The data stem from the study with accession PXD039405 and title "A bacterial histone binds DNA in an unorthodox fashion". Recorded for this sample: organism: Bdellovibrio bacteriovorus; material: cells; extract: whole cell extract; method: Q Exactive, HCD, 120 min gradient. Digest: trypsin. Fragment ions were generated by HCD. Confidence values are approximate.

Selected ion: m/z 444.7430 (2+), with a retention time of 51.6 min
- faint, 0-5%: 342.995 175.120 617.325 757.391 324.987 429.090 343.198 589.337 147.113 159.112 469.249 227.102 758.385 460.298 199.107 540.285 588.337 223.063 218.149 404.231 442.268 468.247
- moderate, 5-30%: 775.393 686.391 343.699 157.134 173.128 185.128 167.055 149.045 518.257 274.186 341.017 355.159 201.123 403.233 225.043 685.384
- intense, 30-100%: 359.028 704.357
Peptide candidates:
1. IASVDEVR | 99%
Modifications: none | Elemental formula: C37H65N11O14 | Precursor mass error: +0.2 ppm | Explained intensity: 33% | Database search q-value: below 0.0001 | Order not shown by the fragments: none
Assignments:
157.134 → a2
175.120 → y1
185.128 → b2
274.186 → y2
403.233 → y3
468.247 → b5-H2O
518.257 → y4
617.325 → y5
704.357 → y6
757.391 → y7-H2O
775.393 → y7